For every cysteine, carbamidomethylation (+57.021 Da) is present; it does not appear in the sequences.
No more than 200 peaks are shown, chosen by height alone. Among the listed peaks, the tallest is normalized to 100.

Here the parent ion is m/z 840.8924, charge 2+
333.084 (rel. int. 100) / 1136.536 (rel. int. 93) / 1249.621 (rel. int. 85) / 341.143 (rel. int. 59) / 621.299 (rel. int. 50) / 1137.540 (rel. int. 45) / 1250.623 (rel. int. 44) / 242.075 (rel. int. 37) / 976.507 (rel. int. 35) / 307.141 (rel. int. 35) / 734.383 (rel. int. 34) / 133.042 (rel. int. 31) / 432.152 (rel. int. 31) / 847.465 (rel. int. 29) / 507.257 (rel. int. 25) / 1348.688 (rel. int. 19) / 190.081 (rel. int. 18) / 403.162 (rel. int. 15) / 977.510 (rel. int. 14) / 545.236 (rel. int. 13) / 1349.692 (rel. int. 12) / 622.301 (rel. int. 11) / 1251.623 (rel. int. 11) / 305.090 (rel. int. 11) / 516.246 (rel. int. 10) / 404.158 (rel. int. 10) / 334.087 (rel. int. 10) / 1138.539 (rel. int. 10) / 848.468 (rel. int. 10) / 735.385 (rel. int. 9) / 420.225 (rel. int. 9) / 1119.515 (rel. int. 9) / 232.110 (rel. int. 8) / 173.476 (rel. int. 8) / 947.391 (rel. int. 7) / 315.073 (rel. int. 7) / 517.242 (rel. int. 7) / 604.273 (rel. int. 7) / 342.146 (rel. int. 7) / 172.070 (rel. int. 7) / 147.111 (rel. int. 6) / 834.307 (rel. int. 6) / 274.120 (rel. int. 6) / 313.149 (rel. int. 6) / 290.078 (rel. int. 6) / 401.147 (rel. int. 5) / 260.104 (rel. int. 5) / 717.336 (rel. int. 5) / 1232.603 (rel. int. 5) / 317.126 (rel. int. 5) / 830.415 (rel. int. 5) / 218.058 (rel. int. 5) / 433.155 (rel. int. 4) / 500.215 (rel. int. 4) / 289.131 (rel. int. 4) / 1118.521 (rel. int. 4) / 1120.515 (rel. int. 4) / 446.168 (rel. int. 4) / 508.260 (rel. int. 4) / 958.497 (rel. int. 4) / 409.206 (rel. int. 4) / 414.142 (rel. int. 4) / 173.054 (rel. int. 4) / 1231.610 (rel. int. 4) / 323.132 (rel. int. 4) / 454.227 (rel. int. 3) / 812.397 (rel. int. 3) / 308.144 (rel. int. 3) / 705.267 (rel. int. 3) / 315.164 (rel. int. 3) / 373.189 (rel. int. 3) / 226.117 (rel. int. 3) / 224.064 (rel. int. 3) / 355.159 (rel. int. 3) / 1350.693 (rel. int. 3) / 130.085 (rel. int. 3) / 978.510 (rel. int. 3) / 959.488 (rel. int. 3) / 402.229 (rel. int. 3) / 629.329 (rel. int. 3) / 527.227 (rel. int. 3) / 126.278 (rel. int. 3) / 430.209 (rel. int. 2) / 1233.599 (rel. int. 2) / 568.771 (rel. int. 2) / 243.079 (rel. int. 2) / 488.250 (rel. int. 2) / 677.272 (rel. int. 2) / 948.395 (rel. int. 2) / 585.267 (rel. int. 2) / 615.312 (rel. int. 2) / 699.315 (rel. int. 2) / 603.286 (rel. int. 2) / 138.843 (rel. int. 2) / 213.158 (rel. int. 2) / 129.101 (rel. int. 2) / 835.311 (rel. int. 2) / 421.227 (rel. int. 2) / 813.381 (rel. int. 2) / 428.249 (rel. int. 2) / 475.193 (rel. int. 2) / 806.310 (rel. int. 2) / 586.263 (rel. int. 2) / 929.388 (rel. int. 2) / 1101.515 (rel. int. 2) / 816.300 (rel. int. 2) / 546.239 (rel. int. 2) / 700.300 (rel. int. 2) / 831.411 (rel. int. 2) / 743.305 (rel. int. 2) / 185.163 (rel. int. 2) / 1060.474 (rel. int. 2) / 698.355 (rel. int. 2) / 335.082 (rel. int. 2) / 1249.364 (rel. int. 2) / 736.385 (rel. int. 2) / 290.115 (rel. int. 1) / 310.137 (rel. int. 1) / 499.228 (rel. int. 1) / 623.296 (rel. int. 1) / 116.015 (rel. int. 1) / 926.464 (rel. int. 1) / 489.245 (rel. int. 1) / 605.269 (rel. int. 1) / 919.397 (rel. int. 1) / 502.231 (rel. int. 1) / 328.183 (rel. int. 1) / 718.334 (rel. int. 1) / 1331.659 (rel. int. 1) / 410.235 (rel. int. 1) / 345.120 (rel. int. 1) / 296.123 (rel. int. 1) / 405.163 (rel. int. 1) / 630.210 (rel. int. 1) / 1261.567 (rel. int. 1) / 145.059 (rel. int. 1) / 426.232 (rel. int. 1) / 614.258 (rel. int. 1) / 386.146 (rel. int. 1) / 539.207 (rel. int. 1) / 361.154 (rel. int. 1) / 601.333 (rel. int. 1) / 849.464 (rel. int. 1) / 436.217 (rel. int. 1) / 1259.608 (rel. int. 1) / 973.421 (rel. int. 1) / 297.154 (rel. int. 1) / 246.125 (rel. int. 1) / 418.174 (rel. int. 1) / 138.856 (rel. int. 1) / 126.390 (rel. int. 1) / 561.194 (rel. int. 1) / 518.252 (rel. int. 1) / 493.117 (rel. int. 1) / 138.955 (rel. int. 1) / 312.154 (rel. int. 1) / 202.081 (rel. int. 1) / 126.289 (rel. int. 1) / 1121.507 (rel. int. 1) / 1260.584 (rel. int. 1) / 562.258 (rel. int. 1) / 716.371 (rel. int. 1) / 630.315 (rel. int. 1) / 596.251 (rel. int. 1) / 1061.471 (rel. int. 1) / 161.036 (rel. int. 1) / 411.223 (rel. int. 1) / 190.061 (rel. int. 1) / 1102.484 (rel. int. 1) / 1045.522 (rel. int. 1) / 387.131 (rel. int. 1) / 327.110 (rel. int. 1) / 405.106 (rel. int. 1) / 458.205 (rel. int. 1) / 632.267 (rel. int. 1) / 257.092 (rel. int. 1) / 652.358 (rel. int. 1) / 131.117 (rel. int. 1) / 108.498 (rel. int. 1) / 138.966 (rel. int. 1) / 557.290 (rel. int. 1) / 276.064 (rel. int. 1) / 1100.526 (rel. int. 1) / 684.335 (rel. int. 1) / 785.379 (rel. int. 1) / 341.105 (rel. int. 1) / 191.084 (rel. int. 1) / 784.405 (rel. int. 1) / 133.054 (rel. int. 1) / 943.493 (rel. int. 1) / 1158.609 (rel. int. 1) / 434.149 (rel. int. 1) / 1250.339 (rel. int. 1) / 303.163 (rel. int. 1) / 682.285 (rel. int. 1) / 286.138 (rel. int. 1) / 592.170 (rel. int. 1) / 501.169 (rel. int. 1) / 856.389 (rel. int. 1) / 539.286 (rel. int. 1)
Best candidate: DGCVLCELINSLCK
ID confidence: secure
Modifications: only the fixed ones
Elemental formula: C68H117N19O24S3
Bonds covered: 12 of 13
Assigned peaks:
129.101,y1-H2O+
130.085,y1-NH3+
133.042,C(cam) immonium
145.059,a2+
147.111,y1+
173.054,b2+
185.163,internal VL-CO
190.061,internal GC-CO
202.081,internal NS
213.158,internal VL
218.058,internal GC
232.110,internal CV-CO
246.125,internal LC-CO
260.104,internal CV
274.120,internal LC
289.131,y2-H2O+
290.078,internal CE
290.115,y2-NH3+
297.154,internal INS-H2O
305.090,a3+
307.141,y2+
308.144,y2+ 13C
315.073,b3-H2O+
315.164,internal INS
317.126,internal GCV
333.084,b3+
334.087,b3+ 13C
361.154,internal SLC
373.189,internal CVL
403.162,internal LCE
404.158,a4+
405.163,a4+ 13C
414.142,b4-H2O+
420.225,y3+
421.227,y3+ 13C
428.249,internal LINS
430.209,internal GCVL
432.152,b4+
433.155,b4+ 13C
475.193,internal NSLC
489.245,y4-H2O+
502.231,internal VLCE
507.257,y4+
508.260,y4+ 13C
516.246,internal LCEL
517.242,a5+
527.227,b5-H2O+
545.236,b5+
546.239,b5+ 13C
568.771,y9++
603.286,y5-H2O+
604.273,y5-NH3+
621.299,y5+
622.301,y5+ 13C
677.272,a6+
705.267,b6+
716.371,y6-H2O+
734.383,y6+
735.385,y6+ 13C
736.385,y6+ 13C2
806.310,a7+
816.300,b7-H2O+
834.307,b7+
835.311,b7+ 13C
847.465,y7+
848.468,y7+ 13C
849.464,y7+ 13C2
919.397,a8+
929.388,b8-H2O+
947.391,b8+
948.395,b8+ 13C
958.497,y8-H2O+
959.488,y8-NH3+
976.507,y8+
977.510,y8+ 13C
978.510,y8+ 13C2
1060.474,b9+
1061.471,b9+ 13C
1118.521,y9-H2O+
1119.515,y9-NH3+
1120.515,y9-NH3+ 13C
1136.536,y9+
1137.540,y9+ 13C
1138.539,y9+ 13C2
1231.610,y10-H2O+
1232.603,y10-NH3+
1233.599,y10-NH3+ 13C
1249.621,y10+
1250.623,y10+ 13C
1251.623,y10+ 13C2
1331.659,y11-NH3+
1348.688,y11+
1349.692,y11+ 13C
1350.693,y11+ 13C2

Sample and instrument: Species: Labeo rohita. The sample: material: intestine tissue; treatment: vehicle (PBS injection); time: 48 hours post infection. The proteins had been digested by trypsin. Instrument = Orbitrap Fusion; fragmentation = HCD.